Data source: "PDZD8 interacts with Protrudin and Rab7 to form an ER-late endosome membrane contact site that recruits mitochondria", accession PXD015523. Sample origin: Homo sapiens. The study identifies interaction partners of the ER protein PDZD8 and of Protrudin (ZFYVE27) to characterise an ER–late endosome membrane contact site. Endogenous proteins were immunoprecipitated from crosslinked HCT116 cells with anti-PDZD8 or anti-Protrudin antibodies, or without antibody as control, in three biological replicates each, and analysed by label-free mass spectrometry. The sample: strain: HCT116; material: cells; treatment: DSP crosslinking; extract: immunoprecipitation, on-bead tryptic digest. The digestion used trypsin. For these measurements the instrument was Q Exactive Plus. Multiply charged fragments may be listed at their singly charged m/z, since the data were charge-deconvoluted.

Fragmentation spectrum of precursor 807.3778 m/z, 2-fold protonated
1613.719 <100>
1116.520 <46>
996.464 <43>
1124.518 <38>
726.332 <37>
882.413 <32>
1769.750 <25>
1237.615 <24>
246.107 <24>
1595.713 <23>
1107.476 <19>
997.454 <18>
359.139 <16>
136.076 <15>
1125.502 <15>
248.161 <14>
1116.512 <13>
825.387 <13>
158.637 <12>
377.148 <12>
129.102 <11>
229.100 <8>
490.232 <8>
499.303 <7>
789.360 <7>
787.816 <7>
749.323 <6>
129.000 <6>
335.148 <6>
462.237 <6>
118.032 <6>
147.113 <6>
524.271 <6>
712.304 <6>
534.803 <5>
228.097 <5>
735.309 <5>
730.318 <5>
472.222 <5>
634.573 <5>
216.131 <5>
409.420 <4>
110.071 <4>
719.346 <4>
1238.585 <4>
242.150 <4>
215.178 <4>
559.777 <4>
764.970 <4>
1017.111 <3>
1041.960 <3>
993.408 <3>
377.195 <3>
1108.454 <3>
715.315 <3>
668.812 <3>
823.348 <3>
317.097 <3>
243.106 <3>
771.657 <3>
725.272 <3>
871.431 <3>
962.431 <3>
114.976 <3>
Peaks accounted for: 147.113 = y1 | 248.161 = y2 | 524.271 = y4 | 726.332 = y6 | 825.387 = y7 | 882.413 = y8 | 996.464 = y9 | 1124.518 = y10 | 1237.615 = y11 | 246.107 = b3 | 377.148 = b4 | 490.232 = b5 | 789.360 = b8 | 129.102 = y1-H2O | 719.346 = y13-H2O(2+) | 228.097 = b3-H2O | 359.139 = b4-H2O | 472.222 = b5-H2O | 715.315 = b7-NH3 | 462.237 = a5 | 242.150 = internal-LQ | 243.106 = internal-QN
Best hit: TGSMLQNGVSDFETK
Confidence in the match: 99%
PTMs: none; Chemical formula: C67H108N18O26S; Mass error: +0.5 ppm; Matched intensity: 43%; Bond coverage: 10 of 14; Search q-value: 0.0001; Species: Homo sapiens; Observed mass: 1612.741 Da